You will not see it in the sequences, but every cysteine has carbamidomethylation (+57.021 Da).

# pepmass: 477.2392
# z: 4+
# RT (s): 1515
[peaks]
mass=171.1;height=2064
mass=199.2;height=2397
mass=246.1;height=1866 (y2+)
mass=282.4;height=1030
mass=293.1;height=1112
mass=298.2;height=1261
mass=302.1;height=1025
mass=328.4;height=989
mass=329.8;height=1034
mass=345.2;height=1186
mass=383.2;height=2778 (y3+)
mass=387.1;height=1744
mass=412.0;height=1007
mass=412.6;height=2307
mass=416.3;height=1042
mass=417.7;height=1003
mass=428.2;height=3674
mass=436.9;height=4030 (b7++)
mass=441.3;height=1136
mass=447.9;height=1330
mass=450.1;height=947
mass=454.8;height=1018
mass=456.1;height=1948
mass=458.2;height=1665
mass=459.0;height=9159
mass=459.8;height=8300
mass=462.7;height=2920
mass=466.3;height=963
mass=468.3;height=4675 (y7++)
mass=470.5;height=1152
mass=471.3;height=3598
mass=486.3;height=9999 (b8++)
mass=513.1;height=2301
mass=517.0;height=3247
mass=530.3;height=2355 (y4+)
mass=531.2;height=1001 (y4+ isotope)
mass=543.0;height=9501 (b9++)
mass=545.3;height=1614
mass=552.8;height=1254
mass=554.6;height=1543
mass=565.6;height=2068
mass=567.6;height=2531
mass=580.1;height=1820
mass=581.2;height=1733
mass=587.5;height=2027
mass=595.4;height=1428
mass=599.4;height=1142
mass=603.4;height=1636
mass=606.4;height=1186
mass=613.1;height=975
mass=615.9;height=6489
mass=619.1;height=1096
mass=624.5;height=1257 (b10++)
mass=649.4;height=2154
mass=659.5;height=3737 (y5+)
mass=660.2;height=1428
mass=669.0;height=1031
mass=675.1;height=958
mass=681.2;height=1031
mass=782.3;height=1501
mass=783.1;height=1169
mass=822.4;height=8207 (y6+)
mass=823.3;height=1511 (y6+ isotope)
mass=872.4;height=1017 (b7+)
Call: RRPMDESVIYEM[Oxidation]HVK, 99%
Mods: oxidation on M12
Formula: C81H132N24O25S2
Calculated mass: 1904.9237 Da
Intensity explained: 34%
Bond coverage: 7 of 14
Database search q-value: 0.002
Protein match: Glycogen debranching protein GlgX (H641_01828, U1FEG1)
Residues: 153-167
Organism: Cutibacterium granulosum
Residues whose order the peaks leave open: R1-S7, V14-K15

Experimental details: Sampled organism(s): Cutibacterium granulosum DSM 20700. The sample was digested using trypsin. Instrument: Orbitrap Fusion Lumos (fragmentation by CID). Fragment masses are of low resolution, good to about 0.5 m/z.